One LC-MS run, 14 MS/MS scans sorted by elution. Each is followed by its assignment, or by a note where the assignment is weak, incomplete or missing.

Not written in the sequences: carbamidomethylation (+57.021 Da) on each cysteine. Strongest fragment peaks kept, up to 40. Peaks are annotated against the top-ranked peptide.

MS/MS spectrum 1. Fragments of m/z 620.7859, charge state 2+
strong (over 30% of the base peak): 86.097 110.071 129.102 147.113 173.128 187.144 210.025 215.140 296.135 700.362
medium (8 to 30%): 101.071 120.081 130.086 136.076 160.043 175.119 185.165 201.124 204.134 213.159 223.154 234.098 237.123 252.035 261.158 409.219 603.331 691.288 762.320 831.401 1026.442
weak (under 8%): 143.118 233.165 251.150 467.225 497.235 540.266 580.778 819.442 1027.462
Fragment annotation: 187.144 = a(2), 129.102 = y(1)-H2O, 86.097 = imm(L/I), 147.113 = y(1), 215.140 = b(2), 1026.442 = y(9), 136.076 = imm(Y), 762.320 = y(7), 130.086 = y(1)-NH3, 691.288 = y(6), 201.124 = y(2)-NH3
Proposed sequence: TITYAN[+0.9840]NDEAK 0.30; TITYANN[+0.9840]DEAK 0.30; another sequence or form 0.40
The site of the modification is ambiguous.

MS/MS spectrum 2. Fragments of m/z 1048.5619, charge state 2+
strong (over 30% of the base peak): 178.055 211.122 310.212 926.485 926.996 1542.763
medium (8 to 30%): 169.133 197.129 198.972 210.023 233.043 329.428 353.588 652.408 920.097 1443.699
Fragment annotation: 926.485 = y(16)(2+), 1542.763 = y(13), 310.212 = internal-PVI, 1443.699 = y(12), 652.408 = b(6)
Proposed sequence: DKPVIVYNDKDKVYEAAK picked at isotope +1 0.60; another sequence or form 0.40

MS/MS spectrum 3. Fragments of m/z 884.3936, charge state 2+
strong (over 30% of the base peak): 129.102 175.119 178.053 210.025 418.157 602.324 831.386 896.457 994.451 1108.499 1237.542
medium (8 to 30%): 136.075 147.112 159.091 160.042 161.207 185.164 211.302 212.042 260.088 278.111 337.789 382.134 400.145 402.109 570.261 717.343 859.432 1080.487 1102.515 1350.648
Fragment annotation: 1237.542 = y(10), 1108.499 = y(9), 994.451 = y(8), 175.119 = y(1), 831.386 = y(7), 602.324 = y(5), 418.157 = b(5), 400.145 = b(5)-H2O, 136.075 = imm(Y), 1350.648 = y(11), 717.343 = y(6), 260.088 = internal-SGD, 278.111 = internal-NY
Proposed sequence: TGSGDIENYNDAT[+27.9949]QVR 0.85; another sequence or form 0.15
Precursor error: +1.1 ppm

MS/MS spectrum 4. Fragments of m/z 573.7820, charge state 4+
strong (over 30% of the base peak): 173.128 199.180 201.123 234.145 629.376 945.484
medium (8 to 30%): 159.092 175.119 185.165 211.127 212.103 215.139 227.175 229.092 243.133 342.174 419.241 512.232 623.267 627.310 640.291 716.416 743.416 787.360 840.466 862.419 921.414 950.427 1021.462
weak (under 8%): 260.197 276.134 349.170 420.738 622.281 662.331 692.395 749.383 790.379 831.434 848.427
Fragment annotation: 199.180 = a(2), 234.145 = y(2), 787.360 = y(6), 512.232 = y(4), 227.175 = b(2), 623.267 = y(5)-NH3, 640.291 = y(5), 627.310 = b(11)-NH3(2+), 950.427 = y(7), 1021.462 = y(8), 349.170 = y(3), 622.281 = y(5)-H2O, 662.331 = b(12)-H2O(2+)
Proposed sequence: IIGDHTDKYVQAYFQYDSK picked at isotope +1 0.90

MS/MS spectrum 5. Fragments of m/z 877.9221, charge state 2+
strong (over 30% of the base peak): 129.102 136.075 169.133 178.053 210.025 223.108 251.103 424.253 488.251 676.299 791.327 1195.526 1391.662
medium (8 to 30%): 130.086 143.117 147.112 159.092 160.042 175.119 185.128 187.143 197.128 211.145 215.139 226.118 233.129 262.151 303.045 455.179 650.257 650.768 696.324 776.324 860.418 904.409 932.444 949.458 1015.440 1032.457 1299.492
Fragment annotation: 488.251 = internal-PVYQ, 136.075 = imm(Y), 1391.662 = y(12), 1195.526 = y(10), 251.103 = b(2), 791.327 = y(7), 169.133 = internal-PV-CO, 676.299 = y(6), 223.108 = a(2), 262.151 = y(2), 1032.457 = y(9), 175.119 = y(1), 197.128 = internal-PV, 696.324 = y(12)(2+), 904.409 = y(8), 1015.440 = y(9)-NH3, 211.145 = internal-LP
Proposed sequence: SYLPVYQIN[+0.9840]NQGDSR 0.98
Precursor error: +1.4 ppm

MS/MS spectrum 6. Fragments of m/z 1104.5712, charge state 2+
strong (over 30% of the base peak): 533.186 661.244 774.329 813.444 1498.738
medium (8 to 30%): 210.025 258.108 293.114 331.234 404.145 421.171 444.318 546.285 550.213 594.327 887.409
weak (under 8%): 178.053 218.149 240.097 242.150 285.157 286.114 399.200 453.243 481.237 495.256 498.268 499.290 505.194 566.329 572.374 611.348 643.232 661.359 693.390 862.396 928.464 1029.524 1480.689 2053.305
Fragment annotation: 813.444 = y(8), 1498.738 = y(15), 546.285 = y(5), 594.327 = b(6)-NH3, 481.237 = b(5)-NH3, 399.200 = internal-NGNL, 611.348 = b(6), 928.464 = y(9), 1029.524 = y(10), 693.390 = b(7)-NH3, 498.268 = b(5), 286.114 = internal-NGN, 285.157 = internal-GNL
Proposed sequence: LVNGNLVPTDGVTN[+0.9840]GPLPSNTK 0.90
Precursor error: -7.0 ppm

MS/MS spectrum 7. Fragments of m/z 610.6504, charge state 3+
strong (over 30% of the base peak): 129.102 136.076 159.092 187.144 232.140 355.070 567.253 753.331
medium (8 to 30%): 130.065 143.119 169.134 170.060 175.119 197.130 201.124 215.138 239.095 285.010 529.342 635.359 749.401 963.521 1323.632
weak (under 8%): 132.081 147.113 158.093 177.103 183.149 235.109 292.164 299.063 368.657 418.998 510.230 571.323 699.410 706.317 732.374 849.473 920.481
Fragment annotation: 567.253 = y(5), 187.144 = a(2), 159.092 = imm(W), 753.331 = y(6), 232.140 = y(2), 136.076 = imm(Y), 215.138 = b(2), 175.119 = y(1), 963.521 = b(8), 197.130 = b(2)-H2O, 1323.632 = y(11), 158.093 = y(1)-NH3, 292.164 = internal-YK, 368.657 = y(6)-NH3(2+), 510.230 = y(4), 571.323 = internal-PVFNL, 849.473 = b(7)
Proposed sequence: TIYKPVFNLWGYDGR picked at isotope +1 0.99

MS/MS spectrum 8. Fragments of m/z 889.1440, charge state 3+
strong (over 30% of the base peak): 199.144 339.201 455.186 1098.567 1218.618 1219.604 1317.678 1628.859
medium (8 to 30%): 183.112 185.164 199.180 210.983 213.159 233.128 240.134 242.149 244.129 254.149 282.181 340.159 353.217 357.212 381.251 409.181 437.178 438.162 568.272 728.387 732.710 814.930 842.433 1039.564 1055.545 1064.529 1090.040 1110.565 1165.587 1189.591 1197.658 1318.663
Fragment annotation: none made
Proposed sequence: no peptide assigned

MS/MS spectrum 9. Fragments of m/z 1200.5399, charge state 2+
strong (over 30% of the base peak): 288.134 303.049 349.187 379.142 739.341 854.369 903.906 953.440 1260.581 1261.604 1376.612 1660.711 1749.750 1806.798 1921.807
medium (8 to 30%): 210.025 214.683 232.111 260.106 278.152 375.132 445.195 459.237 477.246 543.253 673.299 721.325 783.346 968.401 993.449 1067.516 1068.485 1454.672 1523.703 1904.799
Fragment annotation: 379.142 = b(3), 903.906 = b(16)(2+), 854.369 = y(7), 953.440 = y(8), 1806.798 = b(16), 1921.807 = b(17), 1260.581 = y(11), 739.341 = y(6), 349.187 = y(3), 278.152 = y(2), 232.111 = internal-CV-CO, 260.106 = internal-CV, 375.132 = internal-CVD, 477.246 = y(4), 721.325 = y(6)-H2O, 459.237 = y(4)-H2O
Proposed sequence: FACVDGPEFDGHLVDFDQAMK picked at isotope +2 0.90

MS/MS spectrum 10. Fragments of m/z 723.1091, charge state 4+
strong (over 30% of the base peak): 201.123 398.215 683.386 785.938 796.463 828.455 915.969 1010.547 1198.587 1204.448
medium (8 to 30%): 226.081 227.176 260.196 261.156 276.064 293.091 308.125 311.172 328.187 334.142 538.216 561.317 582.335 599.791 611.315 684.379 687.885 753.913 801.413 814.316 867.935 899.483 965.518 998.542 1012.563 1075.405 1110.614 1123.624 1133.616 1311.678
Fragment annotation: 785.938 = y(13)(2+), 1204.448 = b(10), 398.215 = internal-HLF, 1010.547 = y(8), 260.196 = y(2), 311.172 = internal-PVN, 1075.405 = b(9), 687.885 = y(11)(2+), 814.316 = b(7)-H2O, 538.216 = b(9)(2+)
Proposed sequence: SPMHDYTENEIPVNHLFQQYAILK picked at isotope +2 0.90

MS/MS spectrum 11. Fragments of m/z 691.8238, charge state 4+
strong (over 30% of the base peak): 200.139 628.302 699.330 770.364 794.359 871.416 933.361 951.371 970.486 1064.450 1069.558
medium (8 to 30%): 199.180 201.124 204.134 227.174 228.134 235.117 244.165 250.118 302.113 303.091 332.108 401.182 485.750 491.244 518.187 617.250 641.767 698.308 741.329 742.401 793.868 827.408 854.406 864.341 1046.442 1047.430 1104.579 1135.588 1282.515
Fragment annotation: 970.486 = y(9), 871.416 = y(8), 933.361 = b(9)-H2O, 951.371 = b(9), 770.364 = y(7), 1069.558 = y(10), 699.330 = y(6), 628.302 = y(5), 1064.450 = b(10), 1046.442 = b(10)-H2O, 793.868 = y(14)(2+), 201.124 = internal-SL, 332.108 = internal-SED, 518.187 = internal-SEDW, 199.180 = internal-LI-CO, 864.341 = b(8), 302.113 = internal-DW, 854.406 = y(8)-NH3, 227.174 = internal-LI, 491.244 = y(4), 485.750 = y(9)(2+), 401.182 = internal-DWV
Proposed sequence: TGFHFCGGSLISEDWVVTAAHCGVR picked at isotope +1 0.90

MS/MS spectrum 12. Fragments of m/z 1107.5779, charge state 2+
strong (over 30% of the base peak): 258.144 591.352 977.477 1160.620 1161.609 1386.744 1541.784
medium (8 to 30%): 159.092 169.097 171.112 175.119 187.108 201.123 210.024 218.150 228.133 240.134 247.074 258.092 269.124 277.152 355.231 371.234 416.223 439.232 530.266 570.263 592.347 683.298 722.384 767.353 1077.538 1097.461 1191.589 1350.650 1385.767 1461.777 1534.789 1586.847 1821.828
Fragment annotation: 1160.620 = y(10), 591.352 = y(5), 258.144 = b(3), 1541.784 = y(14), 722.384 = y(6), 201.123 = y(2)-NH3, 371.234 = b(4), 439.232 = internal-IPNN, 269.124 = internal-PNG, 240.134 = b(3)-H2O, 218.150 = y(2)
Proposed sequence: SGLIGEDPNGIPNNLMPYIAK picked at isotope +1 0.75; SGLIGEDPN[+0.9840]GIPNNLMPYIAK 0.10; another sequence or form 0.15
The 1 Da shift has two readings: isotope or deamidation.

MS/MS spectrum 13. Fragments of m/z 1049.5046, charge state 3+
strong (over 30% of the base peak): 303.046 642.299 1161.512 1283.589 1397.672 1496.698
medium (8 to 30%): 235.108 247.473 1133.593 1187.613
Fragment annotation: 1283.589 = y(11), 642.299 = y(11)(2+), 1161.512 = b(11)
Proposed sequence: FPMGEALDTAQPVVEYLPGWHCDITAAR picked at isotope +2 0.60; another sequence or form 0.40

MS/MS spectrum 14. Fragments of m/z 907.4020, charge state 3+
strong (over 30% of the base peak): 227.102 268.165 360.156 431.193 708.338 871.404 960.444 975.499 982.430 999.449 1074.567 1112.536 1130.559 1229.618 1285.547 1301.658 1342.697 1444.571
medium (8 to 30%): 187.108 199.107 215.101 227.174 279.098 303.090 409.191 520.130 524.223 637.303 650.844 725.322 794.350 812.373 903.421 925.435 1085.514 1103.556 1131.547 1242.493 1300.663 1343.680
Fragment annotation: 871.404 = y(7), 708.338 = y(6), 999.449 = y(8), 431.193 = internal-ALDM, 982.430 = y(8)-NH3, 1444.571 = b(14), 360.156 = internal-LDM, 1112.536 = y(9), 409.191 = y(3), 637.303 = y(5), 520.130 = internal-CEDD, 524.223 = y(4), 812.373 = b(9), 725.322 = b(8), 925.435 = b(10), 794.350 = b(9)-H2O
Proposed sequence: AMGGHIGTSLCEDDYLQYALDMMK picked at isotope +1 0.90

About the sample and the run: Digestion protease: trypsin. The instrument used was Q Exactive HF.